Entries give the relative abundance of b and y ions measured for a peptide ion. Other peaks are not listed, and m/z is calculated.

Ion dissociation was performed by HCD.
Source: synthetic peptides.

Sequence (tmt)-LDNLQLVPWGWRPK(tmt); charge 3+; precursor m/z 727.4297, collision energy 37
315.218	2	y(3)++
343.254	15	b(1)
376.276	6	y(1)
408.258	2	y(4)++
436.769	4	y(5)++
458.281	40	b(2)
473.328	49	y(2)
529.808	2	y(6)++
572.324	52	b(3)
578.335	71	y(7)++
627.869	13	y(8)++
629.430	3	y(3)
684.411	8	y(9)++
685.408	37	b(4)
748.440	8	y(10)++
804.982	5	y(11)++
813.467	73	b(5)
854.480	9	b(12)++
862.004	13	y(12)++
872.530	9	y(5)
903.007	1	b(13)++
919.517	9	y(13)++
926.551	47	b(6)
1025.619	27	b(7)
1058.610	6	y(6)
1155.662	100	y(7)
1254.731	13	y(8)
1367.815	7	y(9)
1495.874	4	y(10)

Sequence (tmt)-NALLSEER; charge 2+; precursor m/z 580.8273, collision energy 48
175.119	100	y(1)
304.162	66	y(2)
344.213	57	b(1)
415.250	92	b(2)
433.204	3	y(3)
520.236	6	y(4)
528.334	60	b(3)
633.320	5	y(5)
641.418	17	b(4)
728.450	7	b(5)
746.404	3	y(6)
817.441	4	y(7)
857.493	1	b(6)

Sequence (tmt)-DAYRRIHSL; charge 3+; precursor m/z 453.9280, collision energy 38
110.071	40	imm. H
132.102	8	y(1)
219.134	14	y(2)
345.197	29	b(1)
356.193	5	y(3)
368.203	4	b(4)++
416.234	100	b(2)
446.254	7	b(5)++
472.775	4	y(7)++
502.796	5	b(6)++
508.293	19	y(8)++
571.325	3	b(7)++
579.298	3	b(3)
625.378	2	y(5)

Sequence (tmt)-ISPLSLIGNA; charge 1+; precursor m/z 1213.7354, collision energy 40
343.254	100	b(1)
430.286	99	b(2)
527.339	8	b(3)
640.423	42	b(4)
727.455	64	b(5)
840.539	12	b(6)
953.623	2	b(7)
1010.645	1	b(8)